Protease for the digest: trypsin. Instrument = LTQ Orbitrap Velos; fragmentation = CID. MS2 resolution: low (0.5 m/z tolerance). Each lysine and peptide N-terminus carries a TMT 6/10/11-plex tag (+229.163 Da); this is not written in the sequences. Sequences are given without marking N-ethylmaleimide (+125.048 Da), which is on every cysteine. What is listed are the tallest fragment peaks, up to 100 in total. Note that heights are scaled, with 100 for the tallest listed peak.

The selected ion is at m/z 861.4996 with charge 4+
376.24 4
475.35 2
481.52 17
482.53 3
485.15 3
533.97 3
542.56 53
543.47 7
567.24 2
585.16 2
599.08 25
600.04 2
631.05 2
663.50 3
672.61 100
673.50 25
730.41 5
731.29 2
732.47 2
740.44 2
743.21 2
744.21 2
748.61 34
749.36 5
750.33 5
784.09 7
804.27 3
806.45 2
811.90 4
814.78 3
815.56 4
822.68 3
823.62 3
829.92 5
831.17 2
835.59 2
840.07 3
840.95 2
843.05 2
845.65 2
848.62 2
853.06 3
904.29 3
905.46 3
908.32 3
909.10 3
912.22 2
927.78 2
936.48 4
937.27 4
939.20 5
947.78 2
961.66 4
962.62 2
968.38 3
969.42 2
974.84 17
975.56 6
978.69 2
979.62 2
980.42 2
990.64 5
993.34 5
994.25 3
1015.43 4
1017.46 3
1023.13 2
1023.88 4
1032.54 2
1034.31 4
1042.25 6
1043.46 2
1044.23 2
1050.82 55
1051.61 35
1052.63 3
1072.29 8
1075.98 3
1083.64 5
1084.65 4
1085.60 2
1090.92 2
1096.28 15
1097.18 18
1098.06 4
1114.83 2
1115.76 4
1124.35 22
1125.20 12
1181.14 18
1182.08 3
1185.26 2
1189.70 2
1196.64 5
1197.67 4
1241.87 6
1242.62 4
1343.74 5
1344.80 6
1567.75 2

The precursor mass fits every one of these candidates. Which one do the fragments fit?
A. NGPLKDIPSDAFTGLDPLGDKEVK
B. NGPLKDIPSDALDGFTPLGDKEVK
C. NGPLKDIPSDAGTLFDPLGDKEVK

A (NGPLKDIPSDAFTGLDPLGDKEVK). Matches among the b and y ions: 33 for A, 29 for B and 29 for C.

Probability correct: 0.99
Assigned peaks: {"y1": 376.24, "y2": 475.35, "y4²⁺": 481.52, "b6²⁺": 542.56, "b7²⁺": 599.08, "y8²⁺": 672.61, "b10²⁺": 748.61, "y4": 961.66, "y4 13C": 962.62, "y14²⁺": 974.84, "b16²⁺": 1050.82, "b6": 1083.64, "b6 13C": 1084.65, "y17²⁺": 1124.35, "y18²⁺": 1181.14, "b7": 1196.64, "b7 13C": 1197.67, "y8": 1343.74}